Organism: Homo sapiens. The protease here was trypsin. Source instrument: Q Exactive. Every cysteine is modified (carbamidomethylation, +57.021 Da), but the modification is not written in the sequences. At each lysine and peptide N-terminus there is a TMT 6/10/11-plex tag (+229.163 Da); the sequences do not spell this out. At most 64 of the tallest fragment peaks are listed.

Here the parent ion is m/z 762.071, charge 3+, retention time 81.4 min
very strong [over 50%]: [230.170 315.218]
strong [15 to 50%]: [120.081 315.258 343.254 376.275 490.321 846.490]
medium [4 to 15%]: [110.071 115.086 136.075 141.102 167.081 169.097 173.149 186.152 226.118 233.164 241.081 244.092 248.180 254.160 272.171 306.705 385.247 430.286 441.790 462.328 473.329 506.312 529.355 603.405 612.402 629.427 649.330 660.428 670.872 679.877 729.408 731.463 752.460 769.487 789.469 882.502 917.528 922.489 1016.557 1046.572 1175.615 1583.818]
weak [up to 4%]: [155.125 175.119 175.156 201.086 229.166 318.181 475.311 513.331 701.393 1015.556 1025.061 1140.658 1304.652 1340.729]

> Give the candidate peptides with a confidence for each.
{"IFLGADAEEEIGT(ph)PRK": "99%"}

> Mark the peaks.
120.081 -> Imm-F, 201.086 -> int AE, 230.170 -> cleaved tag, 244.092 -> int GAD, 254.160 -> int PR, 306.705 -> y3-NH3(2+), 315.218 -> y3(2+), 315.258 -> a1, 318.181 -> int FLG, 343.254 -> b1, 376.275 -> y1, 385.247 -> y5-H3PO4(2+), 441.790 -> y6-H3PO4(2+), 462.328 -> a2, 490.321 -> b2, 506.312 -> y7-H3PO4(2+), 603.405 -> b3, 612.402 -> y3-NH3, 629.427 -> y3, 660.428 -> b4, 670.872 -> y10-H3PO4(2+), 729.408 -> prec-H3PO4(3+), 731.463 -> b5, 769.487 -> y5-H3PO4, 846.490 -> b6, 917.528 -> b7, 922.489 -> y15-H3PO4(2+), 1046.572 -> b8, 1140.658 -> y8-H3PO4, 1175.615 -> b9, 1304.652 -> b10, 1340.729 -> y10-H3PO4, 1583.818 -> y13-H3PO4

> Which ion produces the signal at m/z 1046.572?
m/z 1046.572 is due to b8, that is, the first 8 residues (IFLGADAE), charge 1+.

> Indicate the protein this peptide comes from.
Retinoblastoma-like protein 1 (RBL1, P28749), residues 320 to 335.